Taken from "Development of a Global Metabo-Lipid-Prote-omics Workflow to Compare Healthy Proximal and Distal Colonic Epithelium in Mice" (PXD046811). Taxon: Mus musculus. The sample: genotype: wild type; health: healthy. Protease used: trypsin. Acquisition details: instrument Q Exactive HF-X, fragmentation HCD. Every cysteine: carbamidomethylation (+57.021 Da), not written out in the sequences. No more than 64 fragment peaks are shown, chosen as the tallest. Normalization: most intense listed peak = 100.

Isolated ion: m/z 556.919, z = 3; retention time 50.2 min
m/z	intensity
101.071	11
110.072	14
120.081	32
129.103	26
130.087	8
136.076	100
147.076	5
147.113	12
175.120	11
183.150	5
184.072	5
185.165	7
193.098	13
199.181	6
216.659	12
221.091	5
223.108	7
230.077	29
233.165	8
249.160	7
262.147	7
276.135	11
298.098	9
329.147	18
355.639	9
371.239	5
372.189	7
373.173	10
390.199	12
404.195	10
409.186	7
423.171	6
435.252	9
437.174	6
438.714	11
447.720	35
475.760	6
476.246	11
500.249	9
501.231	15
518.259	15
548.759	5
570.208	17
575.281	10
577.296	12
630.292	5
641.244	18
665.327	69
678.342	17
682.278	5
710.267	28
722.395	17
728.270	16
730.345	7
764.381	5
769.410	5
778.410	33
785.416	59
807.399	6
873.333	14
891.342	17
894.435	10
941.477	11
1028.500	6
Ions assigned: 136.076 imm(Y); 665.327 y5+; 778.410 y6+; 120.081 imm(F); 710.267 b7-H2O+; 129.103 y1-H2O+; 641.244 b6+; 570.208 b5+; 891.342 b8+; 728.270 b7+; 518.259 y4+; 501.231 y4-NH3+; 110.072 imm(H); 873.333 b8-H2O+; 147.113 y1+; 390.199 y3+; 101.071 imm(Q); 941.477 y7+; 276.135 internal FQ; 373.173 y3-NH3+; 404.195 internal FQQ; 500.249 y4-H2O+; 298.098 b2+; 355.639 b7-H2O++; 130.087 y1-NH3+; 372.189 y3-H2O+; 1028.500 y8+; 437.174 b8-H2O++
Proposed sequence: CHGSQASYLFQQDK
Confidence in the match: secure
Not ruled out: none
PTMs: only the fixed ones | Share of listed intensity explained: 58% | Bonds covered: 9 of 13 | Protein match: Cysteine sulfinic acid decarboxylase (Csad, Q9DBE0) | Organism: Mus musculus | Observed mass: 1667.735 Da